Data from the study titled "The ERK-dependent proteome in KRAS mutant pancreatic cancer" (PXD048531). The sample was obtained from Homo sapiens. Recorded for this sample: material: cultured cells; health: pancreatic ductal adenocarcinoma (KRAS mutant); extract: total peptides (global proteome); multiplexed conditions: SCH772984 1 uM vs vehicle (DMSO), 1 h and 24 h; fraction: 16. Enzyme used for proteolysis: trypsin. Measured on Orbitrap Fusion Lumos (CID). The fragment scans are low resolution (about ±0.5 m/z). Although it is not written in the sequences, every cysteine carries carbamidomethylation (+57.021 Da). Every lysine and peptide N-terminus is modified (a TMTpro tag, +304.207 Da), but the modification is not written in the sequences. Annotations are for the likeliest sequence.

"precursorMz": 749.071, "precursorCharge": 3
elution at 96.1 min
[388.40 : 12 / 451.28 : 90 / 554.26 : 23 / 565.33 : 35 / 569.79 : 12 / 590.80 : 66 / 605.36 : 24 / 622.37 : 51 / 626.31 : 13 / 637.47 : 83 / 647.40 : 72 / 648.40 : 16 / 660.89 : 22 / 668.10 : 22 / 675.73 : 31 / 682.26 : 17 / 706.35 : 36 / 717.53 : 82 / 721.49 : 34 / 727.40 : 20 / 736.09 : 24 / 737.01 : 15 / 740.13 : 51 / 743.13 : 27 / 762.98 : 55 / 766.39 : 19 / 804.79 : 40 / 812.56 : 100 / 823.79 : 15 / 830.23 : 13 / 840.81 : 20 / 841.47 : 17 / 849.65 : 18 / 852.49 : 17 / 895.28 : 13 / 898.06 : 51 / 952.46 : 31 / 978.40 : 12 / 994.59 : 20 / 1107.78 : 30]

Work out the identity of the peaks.
451.28 is y1 +K, 721.49 is y4 +VGN, 994.59 is y6 +CI, 1107.78 is y7 +L, 554.26 is y7++, 978.40 is b6, 569.79 is b7++ +C, 626.31 is b8++ +L, 706.35 is b9++ +C, 762.98 is b10++ +I, 565.33 is y2 or b2, 605.36 is y3-NH3 or b3-NH3, 622.37 is y3 or b3, 812.56 is y11++ or b11++, 840.81 is y12++ or b12++, 743.13 is precursor-H2O+++

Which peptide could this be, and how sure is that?
M[+15.9949]LGNEICLCIVGNK
Probability: 0.99

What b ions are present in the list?
b6, b7, b8, b9 and b10.

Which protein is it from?
Ras-related protein Rab-21 (RAB21, Q9UL25), residues 120 to 133.

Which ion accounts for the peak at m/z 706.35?
The peak at m/z 706.35 comes from b9++, that is, the first 9 residues (MLGNEICLC), charge 2+.